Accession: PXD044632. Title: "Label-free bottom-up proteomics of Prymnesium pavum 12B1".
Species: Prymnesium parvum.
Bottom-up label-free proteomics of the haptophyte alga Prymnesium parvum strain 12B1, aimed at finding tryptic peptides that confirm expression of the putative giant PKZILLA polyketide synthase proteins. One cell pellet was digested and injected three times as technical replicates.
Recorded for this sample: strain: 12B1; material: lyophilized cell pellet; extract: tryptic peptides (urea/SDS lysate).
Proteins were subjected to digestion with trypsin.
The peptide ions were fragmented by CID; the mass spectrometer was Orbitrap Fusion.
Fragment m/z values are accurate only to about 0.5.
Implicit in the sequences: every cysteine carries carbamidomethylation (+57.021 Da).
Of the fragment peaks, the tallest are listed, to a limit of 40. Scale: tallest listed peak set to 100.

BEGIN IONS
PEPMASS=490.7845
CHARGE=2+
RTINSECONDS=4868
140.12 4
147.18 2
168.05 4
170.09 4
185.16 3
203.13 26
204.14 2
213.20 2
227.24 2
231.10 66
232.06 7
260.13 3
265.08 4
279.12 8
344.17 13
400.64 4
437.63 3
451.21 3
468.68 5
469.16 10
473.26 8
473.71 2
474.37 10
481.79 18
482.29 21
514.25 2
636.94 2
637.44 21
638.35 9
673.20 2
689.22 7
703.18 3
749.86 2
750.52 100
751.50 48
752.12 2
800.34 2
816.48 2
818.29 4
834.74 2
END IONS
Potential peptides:
  TELYTLLK: near certain, 99%
Modified residues: none
Formula: C46H77N9O14
Backbone bonds with an ion: 5 of 7
Species: Prymnesium parvum
Neutral mass: 979.554 Da
Explained peaks:
  147.18 y1
  260.13 y2
  474.37 y4
  637.44 y5
  750.52 y6
  231.10 b2
  344.17 b3
  213.20 b2-H2O
  816.48 b7-H2O
  203.13 a2
  481.79 prec-H2O^2
  638.35 y5 iso1
  751.50 y6 iso1